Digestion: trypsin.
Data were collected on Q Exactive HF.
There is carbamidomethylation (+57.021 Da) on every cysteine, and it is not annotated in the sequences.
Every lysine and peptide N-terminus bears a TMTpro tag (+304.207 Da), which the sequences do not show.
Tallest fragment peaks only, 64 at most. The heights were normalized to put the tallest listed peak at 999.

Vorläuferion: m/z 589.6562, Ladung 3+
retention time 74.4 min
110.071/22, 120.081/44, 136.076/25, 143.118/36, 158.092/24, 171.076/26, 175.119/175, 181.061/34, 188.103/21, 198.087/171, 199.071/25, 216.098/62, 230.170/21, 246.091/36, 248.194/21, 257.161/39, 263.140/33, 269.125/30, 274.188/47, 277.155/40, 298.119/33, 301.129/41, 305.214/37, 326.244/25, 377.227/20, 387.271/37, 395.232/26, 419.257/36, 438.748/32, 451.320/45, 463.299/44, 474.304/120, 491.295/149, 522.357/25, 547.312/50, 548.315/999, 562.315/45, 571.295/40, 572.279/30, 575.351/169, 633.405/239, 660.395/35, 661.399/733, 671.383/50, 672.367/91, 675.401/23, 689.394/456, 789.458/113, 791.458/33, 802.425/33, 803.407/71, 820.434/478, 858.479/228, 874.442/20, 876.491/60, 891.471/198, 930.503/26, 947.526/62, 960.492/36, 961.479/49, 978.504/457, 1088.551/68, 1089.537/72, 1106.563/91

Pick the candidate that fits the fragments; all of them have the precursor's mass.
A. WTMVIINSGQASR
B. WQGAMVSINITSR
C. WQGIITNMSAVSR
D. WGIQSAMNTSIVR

Answer: D

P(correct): 0.99
Peak labels: 548.315: b2; 661.399: b3; 820.434: y7; 978.504: y9; 689.394: y6; 633.405: a3; 858.479: b5-H2O; 891.471: y8; 175.119: y1; 198.087: internal-QS-H2O; 575.351: y5; 491.295: b1; 474.304: y4; 789.458: b4; 672.367: y6-NH3; 1106.563: y10; 1089.537: y10-NH3; 803.407: y7-NH3; 1088.551: y10-H2O; 216.098: internal-QS; 947.526: b6; 876.491: b5; 671.383: y6-H2O; 961.479: y9-NH3; 274.188: y2; 463.299: a1; 257.161: y2-NH3; 305.214: cleaved tag; 387.271: y3; 960.492: y9-H2O; 246.091: internal-MN; 802.425: y7-H2O; 930.503: b6-NH3; 158.092: y1-NH3; 188.103: internal-QS-CO; 874.442: y8-NH3